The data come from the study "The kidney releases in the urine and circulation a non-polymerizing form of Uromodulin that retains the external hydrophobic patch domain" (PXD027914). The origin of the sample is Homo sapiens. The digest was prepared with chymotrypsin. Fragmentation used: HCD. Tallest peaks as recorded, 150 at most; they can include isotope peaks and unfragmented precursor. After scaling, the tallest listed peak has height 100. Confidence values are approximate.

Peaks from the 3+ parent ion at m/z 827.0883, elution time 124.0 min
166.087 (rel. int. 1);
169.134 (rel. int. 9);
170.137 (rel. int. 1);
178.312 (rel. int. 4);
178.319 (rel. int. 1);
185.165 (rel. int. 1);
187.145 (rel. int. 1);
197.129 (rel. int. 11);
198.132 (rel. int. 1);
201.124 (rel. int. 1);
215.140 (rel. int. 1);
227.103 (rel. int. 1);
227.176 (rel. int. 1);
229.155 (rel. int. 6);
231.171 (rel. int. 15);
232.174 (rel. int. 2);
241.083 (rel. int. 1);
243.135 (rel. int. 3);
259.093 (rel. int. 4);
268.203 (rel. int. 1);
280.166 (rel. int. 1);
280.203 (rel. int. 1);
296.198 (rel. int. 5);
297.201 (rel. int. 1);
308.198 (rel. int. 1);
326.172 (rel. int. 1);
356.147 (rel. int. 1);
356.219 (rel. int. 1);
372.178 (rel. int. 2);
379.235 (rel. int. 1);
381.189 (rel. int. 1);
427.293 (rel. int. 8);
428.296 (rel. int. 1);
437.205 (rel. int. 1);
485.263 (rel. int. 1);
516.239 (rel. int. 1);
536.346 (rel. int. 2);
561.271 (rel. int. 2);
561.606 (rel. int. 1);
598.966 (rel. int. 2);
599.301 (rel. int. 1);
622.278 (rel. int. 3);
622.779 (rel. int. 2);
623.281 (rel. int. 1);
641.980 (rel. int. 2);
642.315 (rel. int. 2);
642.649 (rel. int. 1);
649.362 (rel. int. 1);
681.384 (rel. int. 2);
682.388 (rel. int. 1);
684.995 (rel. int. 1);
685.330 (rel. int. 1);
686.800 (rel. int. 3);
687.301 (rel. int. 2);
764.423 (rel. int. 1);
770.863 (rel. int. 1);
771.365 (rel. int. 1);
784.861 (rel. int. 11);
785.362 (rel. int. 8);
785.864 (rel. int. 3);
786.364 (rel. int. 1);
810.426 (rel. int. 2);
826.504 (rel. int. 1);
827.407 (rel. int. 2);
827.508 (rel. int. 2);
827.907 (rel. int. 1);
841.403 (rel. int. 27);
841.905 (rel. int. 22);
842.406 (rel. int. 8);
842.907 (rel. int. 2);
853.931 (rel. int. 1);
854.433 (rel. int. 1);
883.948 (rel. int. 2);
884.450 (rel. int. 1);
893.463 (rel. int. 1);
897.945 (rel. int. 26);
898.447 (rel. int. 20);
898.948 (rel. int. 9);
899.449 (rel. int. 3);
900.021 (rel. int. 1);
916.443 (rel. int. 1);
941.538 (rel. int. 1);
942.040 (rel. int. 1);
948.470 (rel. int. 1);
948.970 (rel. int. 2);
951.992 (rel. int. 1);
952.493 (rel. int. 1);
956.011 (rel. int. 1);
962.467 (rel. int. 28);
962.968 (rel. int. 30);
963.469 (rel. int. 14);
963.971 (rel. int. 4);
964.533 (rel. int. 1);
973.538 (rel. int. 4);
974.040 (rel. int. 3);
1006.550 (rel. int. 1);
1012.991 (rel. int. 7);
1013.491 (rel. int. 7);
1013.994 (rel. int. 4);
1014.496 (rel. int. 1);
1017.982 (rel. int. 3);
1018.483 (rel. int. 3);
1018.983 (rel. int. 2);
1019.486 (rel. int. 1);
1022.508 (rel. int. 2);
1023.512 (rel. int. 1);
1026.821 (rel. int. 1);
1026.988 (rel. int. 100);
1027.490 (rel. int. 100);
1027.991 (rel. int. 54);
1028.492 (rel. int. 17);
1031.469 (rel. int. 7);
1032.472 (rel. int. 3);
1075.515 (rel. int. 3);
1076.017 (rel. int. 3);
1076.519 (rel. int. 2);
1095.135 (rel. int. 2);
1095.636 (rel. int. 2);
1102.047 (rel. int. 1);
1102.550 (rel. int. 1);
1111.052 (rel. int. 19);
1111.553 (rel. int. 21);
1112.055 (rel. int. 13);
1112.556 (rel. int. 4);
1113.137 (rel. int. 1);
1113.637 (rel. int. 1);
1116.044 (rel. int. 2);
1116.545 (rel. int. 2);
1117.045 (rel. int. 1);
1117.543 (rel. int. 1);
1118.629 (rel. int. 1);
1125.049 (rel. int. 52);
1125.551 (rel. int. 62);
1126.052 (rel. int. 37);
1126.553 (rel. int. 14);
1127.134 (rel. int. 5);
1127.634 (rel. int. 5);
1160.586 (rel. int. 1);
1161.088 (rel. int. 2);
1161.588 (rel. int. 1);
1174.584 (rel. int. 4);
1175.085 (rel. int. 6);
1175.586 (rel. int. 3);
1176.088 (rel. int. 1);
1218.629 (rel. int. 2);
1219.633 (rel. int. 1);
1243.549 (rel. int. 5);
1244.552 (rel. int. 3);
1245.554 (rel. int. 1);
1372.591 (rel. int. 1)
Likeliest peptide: GSSDRAWRDPDEPVLLEEPVVL [high]
PTMs: none
Theoretical neutral mass: 2478.2391 Da
From protein: Aldo-keto reductase family 1 member A1 (AKR1A1, P14550)
Residues: 214-235
Assignments: 1026.988 = b18++, 1027.490 = b18++ isotope, 1125.551 = b20++ isotope, 1027.991 = b18++ 2nd isotope, 1125.049 = b20++, 1126.052 = b20++ 2nd isotope, 962.968 = b17++ isotope, 962.467 = b17++, 841.403 = b15++, 897.945 = b16++, 841.905 = b15++ isotope, 898.447 = b16++ isotope, 1028.492 = b18++ 3rd isotope, 231.171 = y2+, 963.469 = b17++ 2nd isotope, 1126.553 = b20++ 3rd isotope, 784.861 = b14++, 197.129 = int PV, 169.134 = int PV-CO, 898.948 = b16++ 2nd isotope, 842.406 = b15++ 2nd isotope, 427.293 = y4+, 785.362 = b14++ isotope, 1031.469 = b9+, 1175.085 = b21++ isotope, 296.198 = int PVV, 1243.549 = b11+, 1174.584 = b21++, 259.093 = int EE, 963.971 = b17++ 3rd isotope, 622.278 = b11++, 1075.515 = b19++, 686.800 = b12++, 1076.017 = b19++ isotope, 1032.472 = b9+ isotope, 785.864 = b14++ 2nd isotope, 1175.586 = b21++ 2nd isotope, 1244.552 = b11+ isotope, 243.135 = int LE, 1018.483 = b18-H2O++ isotope, 1017.982 = b18-H2O++, 899.449 = b16++ 3rd isotope, 687.301 = b12++ isotope, 842.907 = b15++ 3rd isotope, 372.178 = int LEE, 1116.545 = b20-H2O++ isotope, 622.779 = b11++ isotope, 1018.983 = b18-H2O++ 2nd isotope, 1116.044 = b20-H2O++, 1076.519 = b19++ 2nd isotope, 681.384 = int PVLLEE, 232.174 = y2+ isotope, 1176.088 = b21++ 3rd isotope, 428.296 = y4+ isotope, 215.140 = int LE-CO, 1117.045 = b20-H2O++ 2nd isotope, 516.239 = b9++, 241.083 = int EE-H2O, 198.132 = int PV isotope, 326.172 = int EPV, 356.147 = int EEP, 1372.591 = b12+, 227.103 = int EP, 1245.554 = b11+ 2nd isotope, 1117.543 = b20-H2O++ 3rd isotope, 786.364 = b14++ 3rd isotope, 297.201 = int PVV isotope, 170.137 = int PV-CO isotope, 1019.486 = b18-H2O++ 3rd isotope, 916.443 = b8+, 623.281 = b11++ 2nd isotope, 682.388 = int PVLLEE isotope, 356.219 = int LLE, 485.263 = int LLEE, 227.176 = int LL